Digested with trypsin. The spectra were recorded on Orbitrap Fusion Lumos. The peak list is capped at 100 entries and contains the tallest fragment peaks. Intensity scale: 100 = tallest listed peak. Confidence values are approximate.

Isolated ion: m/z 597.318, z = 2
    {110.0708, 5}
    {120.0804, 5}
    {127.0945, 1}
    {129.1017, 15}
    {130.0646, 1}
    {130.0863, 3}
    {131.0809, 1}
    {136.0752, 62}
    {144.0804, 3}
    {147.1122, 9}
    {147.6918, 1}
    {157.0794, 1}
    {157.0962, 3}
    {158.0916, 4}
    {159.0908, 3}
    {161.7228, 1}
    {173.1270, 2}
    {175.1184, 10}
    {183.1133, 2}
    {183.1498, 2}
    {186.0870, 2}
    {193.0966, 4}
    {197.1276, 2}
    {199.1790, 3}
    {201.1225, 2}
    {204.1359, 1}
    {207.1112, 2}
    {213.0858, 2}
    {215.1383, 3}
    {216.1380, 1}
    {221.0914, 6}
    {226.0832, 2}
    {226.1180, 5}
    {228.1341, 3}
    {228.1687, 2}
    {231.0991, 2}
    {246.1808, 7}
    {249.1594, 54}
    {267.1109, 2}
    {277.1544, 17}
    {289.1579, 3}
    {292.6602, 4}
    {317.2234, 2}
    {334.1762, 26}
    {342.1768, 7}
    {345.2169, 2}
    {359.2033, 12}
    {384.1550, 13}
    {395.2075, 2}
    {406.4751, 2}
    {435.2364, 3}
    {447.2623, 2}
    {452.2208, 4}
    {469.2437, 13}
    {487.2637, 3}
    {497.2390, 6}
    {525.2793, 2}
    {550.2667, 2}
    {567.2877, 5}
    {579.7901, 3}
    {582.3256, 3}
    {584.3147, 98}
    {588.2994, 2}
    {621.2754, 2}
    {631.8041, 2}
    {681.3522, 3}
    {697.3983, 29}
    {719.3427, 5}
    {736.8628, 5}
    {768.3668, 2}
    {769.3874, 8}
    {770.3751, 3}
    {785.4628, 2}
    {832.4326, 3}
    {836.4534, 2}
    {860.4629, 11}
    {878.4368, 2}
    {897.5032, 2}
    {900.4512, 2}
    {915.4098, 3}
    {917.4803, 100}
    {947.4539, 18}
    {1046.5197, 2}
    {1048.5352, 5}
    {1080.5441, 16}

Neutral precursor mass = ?
1192.621 Da, from (m/z − 1.00728) × 2.

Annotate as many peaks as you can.
  175.12 y1
  359.20 y3
  487.26 y4
  584.31 y5
  292.66 y5++
  697.40 y6
  860.46 y7
  917.48 y8
  1080.54 y9
  277.15 b2
  334.18 b3
  497.24 b4
  158.09 y1-NH3
  342.18 y3-NH3
  567.29 y5-NH3
  900.45 y8-NH3
  249.16 a2
  469.24 a4
  193.10 int. YG-CO
  221.09 int. YG
  226.12 int. PQ
  384.16 int. YGY
  136.08 Imm-Y

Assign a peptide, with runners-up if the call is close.
LYGYLPQPSR
Certainty: high

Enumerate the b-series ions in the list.
b2, b3 and b4.

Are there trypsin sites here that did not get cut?
No missed sites.